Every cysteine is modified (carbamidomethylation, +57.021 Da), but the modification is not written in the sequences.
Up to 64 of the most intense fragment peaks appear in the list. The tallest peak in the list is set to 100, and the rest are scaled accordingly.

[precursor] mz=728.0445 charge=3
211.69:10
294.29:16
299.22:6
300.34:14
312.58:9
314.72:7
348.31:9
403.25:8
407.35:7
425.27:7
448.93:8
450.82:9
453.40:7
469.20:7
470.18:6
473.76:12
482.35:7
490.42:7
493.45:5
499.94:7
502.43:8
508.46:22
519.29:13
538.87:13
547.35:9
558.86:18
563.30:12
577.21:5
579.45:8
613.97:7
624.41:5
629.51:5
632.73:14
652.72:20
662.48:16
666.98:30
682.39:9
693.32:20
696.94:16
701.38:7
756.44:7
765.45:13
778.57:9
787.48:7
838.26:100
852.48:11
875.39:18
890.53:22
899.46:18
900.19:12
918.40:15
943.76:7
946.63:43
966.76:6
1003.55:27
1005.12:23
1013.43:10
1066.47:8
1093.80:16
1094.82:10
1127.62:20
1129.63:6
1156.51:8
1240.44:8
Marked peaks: 294.29 y2+ +FK, 211.69 y3++ +Q, 519.29 y4+ +P, 425.27 y7++ +GCL, 946.63 y8+ +P, 1003.55 y9+ +G, 558.86 y10++ +I, 632.73 y11++ +F, 838.26 y15++, 508.46 b5+, 765.45 b7+ +PC, 490.42 b5-H2O+
Likeliest peptide: ITPPVPCGPFIGPGCLPQFK (confident)
Mods: only the fixed ones; Elemental formula: C102H156N24O25S2; Theoretical neutral mass: 2181.1115 Da; Mass error: +0.1 ppm; Intensity explained: 34%; Bond coverage: 10 of 19; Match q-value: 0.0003; Neutral mass: 2181.112 Da; Order taken from the database: I1-V5, P6-C7, G8-P9, G14-L16, F19-K20

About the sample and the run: The sample originates from Sus scrofa domesticus. Conditions of this sample: strain: Pietrain; material: epididymal spermatozoa; health: mature fertile; fraction: gel band 18; extract: SDS extraction, SDS-PAGE in-gel tryptic digest. Cleavage enzyme: trypsin. Mass spectrometer: LTQ Orbitrap Velos. Fragmentation method: CID. The fragment scans are low resolution (about ±0.5 m/z).